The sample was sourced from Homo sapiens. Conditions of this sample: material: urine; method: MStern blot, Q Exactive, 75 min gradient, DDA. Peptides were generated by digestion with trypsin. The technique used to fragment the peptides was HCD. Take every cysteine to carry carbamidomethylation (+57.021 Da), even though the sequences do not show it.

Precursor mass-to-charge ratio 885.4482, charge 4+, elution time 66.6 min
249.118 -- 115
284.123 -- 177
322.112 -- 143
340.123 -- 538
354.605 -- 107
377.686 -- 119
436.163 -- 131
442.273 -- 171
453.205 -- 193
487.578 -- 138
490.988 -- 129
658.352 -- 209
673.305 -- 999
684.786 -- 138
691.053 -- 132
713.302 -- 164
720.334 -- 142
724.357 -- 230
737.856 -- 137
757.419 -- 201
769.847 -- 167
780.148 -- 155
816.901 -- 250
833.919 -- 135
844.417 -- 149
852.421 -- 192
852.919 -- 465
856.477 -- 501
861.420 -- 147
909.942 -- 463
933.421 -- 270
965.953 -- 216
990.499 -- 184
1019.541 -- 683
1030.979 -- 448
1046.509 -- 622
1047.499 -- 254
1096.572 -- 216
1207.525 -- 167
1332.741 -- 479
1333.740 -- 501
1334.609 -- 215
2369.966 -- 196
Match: DSHLTAVGKLLDNLNQDAPDTYHYVVSEPLGR with an M+1 precursor
Estimated probability: 90%
Calculated mass: 3536.7536 Da; Matched intensity: 43%; Taxon: Homo sapiens; Neutral mass: 3537.764 Da (M+1 peak); Residues the ladder does not order: D1-H3, T5-V7, G8-L14, N15-Q16, P19-H23, S27-E28, P29-R32
Fragment matches: 442.273 y4, 658.352 y6, 757.419 y7, 856.477 y8, 1019.541 y9, 816.901 y14^2+, 852.421 y15^2+, 909.942 y16^2+, 1030.979 y18^2+, 340.123 b3, 453.205 b4, 724.357 b7, 322.112 b3-H2O, 284.123 int DAP, 852.919 y15^2+ isotope